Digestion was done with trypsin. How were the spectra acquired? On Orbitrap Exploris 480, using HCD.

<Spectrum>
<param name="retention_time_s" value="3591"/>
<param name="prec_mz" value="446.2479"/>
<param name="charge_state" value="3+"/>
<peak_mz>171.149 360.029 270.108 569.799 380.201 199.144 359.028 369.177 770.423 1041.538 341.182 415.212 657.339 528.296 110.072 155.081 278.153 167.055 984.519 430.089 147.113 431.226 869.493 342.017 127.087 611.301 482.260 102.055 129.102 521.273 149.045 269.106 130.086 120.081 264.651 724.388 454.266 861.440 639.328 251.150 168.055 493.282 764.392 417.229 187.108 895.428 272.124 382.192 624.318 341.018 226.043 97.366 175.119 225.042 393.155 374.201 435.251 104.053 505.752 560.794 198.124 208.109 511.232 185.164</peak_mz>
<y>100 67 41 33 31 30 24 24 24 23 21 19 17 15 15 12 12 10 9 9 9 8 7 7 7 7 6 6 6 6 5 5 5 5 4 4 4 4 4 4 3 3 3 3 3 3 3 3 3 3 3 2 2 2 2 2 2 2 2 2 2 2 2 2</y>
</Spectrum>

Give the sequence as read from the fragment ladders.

Charge 3+ and m/z 446.2479 put the neutral mass of the precursor at 1335.722 Da.

y fragments, read from the C-terminus, starting with one water and one proton (19.018):
y1 147.113: +128.095 = K
y2 278.153: +131.040 = M
y3 415.212: +137.059 = H
y4 528.296: +113.084 = L/I
y5 657.339: +129.043 = E
y6 770.423: +113.084 = L/I
y7 869.493: +99.070 = V
y8 984.519: +115.026 = D
y9 1041.538: +57.019 = G
Step from the last y ion to MH+: 295.19 = residues not identified by this step

These singly charged ions give only part of the sequence: <295.19>GDVLELHMK. L stands for leucine or isoleucine, which have the same mass.

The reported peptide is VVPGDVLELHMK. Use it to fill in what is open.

Gap 295.19 -> VVP (295.190)
The whole peptide comes to 1335.722 Da, against 1335.722 measured.

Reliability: 0.99
Peak identities: 102.06 immonium E; 104.05 immonium M; 110.07 immonium H; 127.09 internal PG-CO; 129.10 y1-H2O; 130.09 y1-NH3; 147.11 y1; 155.08 internal PG; 171.15 a2; 199.14 b2; 208.11 y3(2+); 251.15 internal LH; 264.65 y4(2+); 269.11 internal HM; 270.11 internal PGD; 272.12 internal GDV; 278.15 y2; 369.18 internal VPGD; 380.20 y10(3+); 382.19 internal LHM; 415.21 y3; 435.25 y7(2+); 482.26 internal PGDVL; 511.23 internal ELHM; 521.27 y9(2+); 528.30 y4; 560.79 y10-H2O(2+); 569.80 y10(2+); 611.30 internal PGDVLE; 639.33 y5-H2O; 657.34 y5; 770.42 y6; 869.49 y7; 984.52 y8; 1041.54 y9